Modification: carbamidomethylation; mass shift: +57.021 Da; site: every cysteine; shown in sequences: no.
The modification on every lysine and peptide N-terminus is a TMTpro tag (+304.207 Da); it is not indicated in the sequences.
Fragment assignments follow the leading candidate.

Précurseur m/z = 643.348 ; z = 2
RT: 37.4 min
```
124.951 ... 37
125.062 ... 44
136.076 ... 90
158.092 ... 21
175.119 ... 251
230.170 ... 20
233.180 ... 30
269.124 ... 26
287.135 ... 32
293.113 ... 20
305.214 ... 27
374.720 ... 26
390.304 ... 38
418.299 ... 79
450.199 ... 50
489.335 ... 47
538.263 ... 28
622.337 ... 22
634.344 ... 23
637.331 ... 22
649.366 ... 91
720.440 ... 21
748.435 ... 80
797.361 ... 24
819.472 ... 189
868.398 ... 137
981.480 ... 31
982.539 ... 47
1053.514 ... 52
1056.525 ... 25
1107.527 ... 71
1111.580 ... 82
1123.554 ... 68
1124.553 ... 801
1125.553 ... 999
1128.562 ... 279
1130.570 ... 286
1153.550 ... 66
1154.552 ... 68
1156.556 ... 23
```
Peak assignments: immonium Y at 136.076, y1-NH3 at 158.092, y1 at 175.119, y2-NH3 at 287.135, tag ion at 305.214, a1 at 390.304, b1 at 418.299, y3-NH3 at 450.199, b2 at 489.335, y4 at 538.263, precursor-H2O²⁺ at 634.344, y5 at 637.331, b3 at 649.366, a4 at 720.440, b4 at 748.435, y6 at 797.361, b5 at 819.472, y7 at 868.398, b6 at 982.539, b7 at 1111.580
Proposed peptide: LACVAYER (very high)
Share of listed intensity explained: 32%
Backbone bonds with an ion: 7 of 7
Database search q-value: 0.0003
Order taken from the database: none

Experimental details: This sample is of Mus musculus origin. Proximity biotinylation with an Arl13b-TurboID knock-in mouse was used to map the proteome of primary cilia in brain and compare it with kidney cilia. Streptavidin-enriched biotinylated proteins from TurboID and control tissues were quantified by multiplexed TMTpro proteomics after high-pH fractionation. Peptides were generated by digestion with trypsin. Fragmentation was done with HCD.